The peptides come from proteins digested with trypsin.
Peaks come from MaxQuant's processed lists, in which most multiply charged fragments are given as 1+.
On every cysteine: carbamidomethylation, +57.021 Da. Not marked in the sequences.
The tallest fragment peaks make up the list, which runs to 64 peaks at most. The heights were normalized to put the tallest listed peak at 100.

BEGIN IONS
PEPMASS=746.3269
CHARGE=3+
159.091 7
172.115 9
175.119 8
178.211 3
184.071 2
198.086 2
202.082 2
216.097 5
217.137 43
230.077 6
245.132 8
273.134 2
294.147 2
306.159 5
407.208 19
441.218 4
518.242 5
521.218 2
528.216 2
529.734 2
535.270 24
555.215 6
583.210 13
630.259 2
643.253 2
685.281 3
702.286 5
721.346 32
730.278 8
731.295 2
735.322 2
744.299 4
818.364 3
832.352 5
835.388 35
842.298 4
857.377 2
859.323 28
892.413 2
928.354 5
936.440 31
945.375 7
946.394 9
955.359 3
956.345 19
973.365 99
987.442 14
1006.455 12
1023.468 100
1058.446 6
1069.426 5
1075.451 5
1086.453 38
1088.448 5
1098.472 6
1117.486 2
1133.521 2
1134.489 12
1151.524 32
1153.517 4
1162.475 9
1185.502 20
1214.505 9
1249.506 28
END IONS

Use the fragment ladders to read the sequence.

Precursor m/z 746.3269 at 3+ works out to 2235.959 Da neutral mass.

Reading from the C-terminal end, the y series starts at water plus a proton (19.018):
y1 175.119: +156.101 = R
y2 306.159: +131.040 = M
y3 407.208: +101.049 = T
y4 535.270: +128.062 = Q
y5 721.346: +186.076 = W
y6 835.388: +114.042 = N
y7 936.440: +101.052 = T
y8 1023.468: +87.028 = S
y9 1151.524: +128.056 = Q
From the last y ion up to MH+: 1085.44 = a stretch of undetermined residues

b-ion series, N-terminus onward, starting at 1.007 (a proton):
b2 230.077: +229.070 = a gap that fits D + N (order open)
b? 583.210: +353.133 = a stretch of undetermined residues
b? 730.278: +147.068 = F
b? 859.323: +129.045 = E
b? 973.365: +114.042 = N
b? 1086.453: +113.088 = L/I
b? 1214.505: +128.052 = Q

Putting the steps together: [229.070 Da][353.133 Da]FENLQSTNWQTMR. This is not a full sequence. Mass does not tell L from I, so L stands for either.

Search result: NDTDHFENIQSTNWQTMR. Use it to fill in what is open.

The gap of 229.070 is ND, calculated 229.070.
The gap of 353.133 is TDH, calculated 353.134.
Peptide mass: 2235.960 Da (calculated).

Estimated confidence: confident
Labelled peaks: 1023.47 [y8], 973.37 [b8], 1086.45 [b9], 835.39 [y6], 1151.52 [y9], 721.35 [y5], 936.44 [y7], 859.32 [b7], 535.27 [y4], 407.21 [y3], 956.35 [b8-NH3], 583.21 [b5], 1134.49 [y9-NH3], 1214.51 [b10], 730.28 [b6], 175.12 [y1], 159.09 [imm. W], 945.38 [a8], 555.22 [a5], 230.08 [b2], 518.24 [y4-NH3], 306.16 [y2], 702.29 [a6], 216.10 [int(QS)], 1069.43 [b9-NH3], 842.30 [b7-NH3], 955.36 [b8-H2O], 818.36 [y6-NH3], 1133.52 [y9-H2O], 202.08 [a2], 198.09 [int(QS-H2O)]